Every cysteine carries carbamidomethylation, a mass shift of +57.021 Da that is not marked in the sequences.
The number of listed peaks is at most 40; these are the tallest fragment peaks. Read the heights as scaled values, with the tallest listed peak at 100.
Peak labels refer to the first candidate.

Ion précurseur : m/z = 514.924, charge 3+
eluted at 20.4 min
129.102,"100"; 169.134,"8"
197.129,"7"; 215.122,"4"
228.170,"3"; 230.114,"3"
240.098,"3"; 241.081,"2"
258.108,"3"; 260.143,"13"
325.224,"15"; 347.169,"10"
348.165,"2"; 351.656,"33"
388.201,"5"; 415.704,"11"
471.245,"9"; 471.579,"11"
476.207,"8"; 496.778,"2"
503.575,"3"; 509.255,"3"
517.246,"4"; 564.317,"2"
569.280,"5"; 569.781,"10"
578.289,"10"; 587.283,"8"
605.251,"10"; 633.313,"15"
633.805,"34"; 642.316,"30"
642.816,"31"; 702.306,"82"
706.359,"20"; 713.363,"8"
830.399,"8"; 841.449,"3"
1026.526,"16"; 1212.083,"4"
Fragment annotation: 169.134 [int. PV-CO] | 197.129 [int. PV] | 228.170 [int. VK] | 230.114 [int. QE-CO] | 240.098 [int. QE-H2O] | 258.108 [int. QE] | 260.143 [b2] | 325.224 [int. PVK] | 347.169 [y3] | 351.656 [y6++] | 388.201 [b3] | 415.704 [y7++] | 471.245 [y12+++] | 471.579 [y12+++ isotope] | 476.207 [y4] | 509.255 [p-NH3+++] | 517.246 [b4] | 569.280 [y10-H2O++] | 569.781 [y10-NH3++] | 578.289 [y10++] | 605.251 [y5] | 633.313 [y11-H2O++] | 633.805 [y11-NH3++] | 642.316 [y11++] | 642.816 [y11++ isotope] | 702.306 [y6] | 706.359 [y12++] | 713.363 [b6] | 830.399 [y7] | 841.449 [b7] | 1026.526 [y9]
Match: MKQEPVKPEEGRD
Estimated confidence: very strong, 99%
Formula: C64H107N19O23S
Explained intensity: 77%
Cleavages seen: 9 of 12
Protein: Transforming protein RhoA (RHOA, P61586)
Residues: 134-146
Species: Homo sapiens
Measured neutral mass: 1541.750 Da
Order taken from the database: P5-V6, G11-D13

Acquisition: Sample organism: Homo sapiens. Fragmentation was carried out by HCD.